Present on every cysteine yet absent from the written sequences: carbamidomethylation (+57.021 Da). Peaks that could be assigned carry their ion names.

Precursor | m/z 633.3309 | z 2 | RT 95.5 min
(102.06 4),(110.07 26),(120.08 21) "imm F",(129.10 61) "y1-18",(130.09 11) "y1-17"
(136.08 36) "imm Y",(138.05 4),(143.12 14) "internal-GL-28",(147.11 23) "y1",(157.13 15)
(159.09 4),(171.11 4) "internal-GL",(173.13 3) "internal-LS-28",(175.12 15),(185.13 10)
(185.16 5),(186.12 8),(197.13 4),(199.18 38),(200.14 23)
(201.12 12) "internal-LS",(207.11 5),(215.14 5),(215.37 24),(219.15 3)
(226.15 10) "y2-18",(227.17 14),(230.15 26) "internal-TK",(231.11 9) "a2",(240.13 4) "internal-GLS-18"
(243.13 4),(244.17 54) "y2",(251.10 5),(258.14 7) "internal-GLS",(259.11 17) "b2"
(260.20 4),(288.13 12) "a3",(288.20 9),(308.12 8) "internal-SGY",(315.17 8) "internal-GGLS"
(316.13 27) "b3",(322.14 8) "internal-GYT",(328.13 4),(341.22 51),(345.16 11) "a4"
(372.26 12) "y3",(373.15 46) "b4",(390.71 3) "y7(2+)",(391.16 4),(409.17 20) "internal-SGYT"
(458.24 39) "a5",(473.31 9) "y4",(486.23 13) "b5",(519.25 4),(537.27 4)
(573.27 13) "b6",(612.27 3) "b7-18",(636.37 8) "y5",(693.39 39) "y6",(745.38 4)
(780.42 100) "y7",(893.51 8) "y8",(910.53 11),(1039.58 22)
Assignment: [Gln->pyro-Glu]-QFGGLSGYTKPK
Confidence: leaning, 75%
Next best: [Gln->pyro-Glu]-QFGGISGYTKPK (doubtful, 25%)
Mass alone cannot separate the I and L versions.
Neutral mass: 1264.647 Da

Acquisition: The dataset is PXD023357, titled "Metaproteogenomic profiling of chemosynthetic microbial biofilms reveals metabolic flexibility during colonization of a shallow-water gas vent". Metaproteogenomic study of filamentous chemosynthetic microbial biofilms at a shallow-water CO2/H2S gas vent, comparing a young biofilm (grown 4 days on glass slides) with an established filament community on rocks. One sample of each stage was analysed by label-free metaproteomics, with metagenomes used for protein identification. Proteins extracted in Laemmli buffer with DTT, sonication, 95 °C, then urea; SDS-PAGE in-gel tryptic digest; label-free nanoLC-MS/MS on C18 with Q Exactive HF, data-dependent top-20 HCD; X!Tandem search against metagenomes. Experimental condition: organism: microbial mat metagenome (Epsilon- and Gammaproteobacteria); material: filamentous microbial biofilm; setting: shallow-water marine gas vent, about 3 m depth; extract: total protein, Laemmli buffer and urea, in-gel trypsin digest; method: label-free nanoLC-MS/MS, C18, Q Exactive HF, data-dependent acquisition. Digestion protease: trypsin.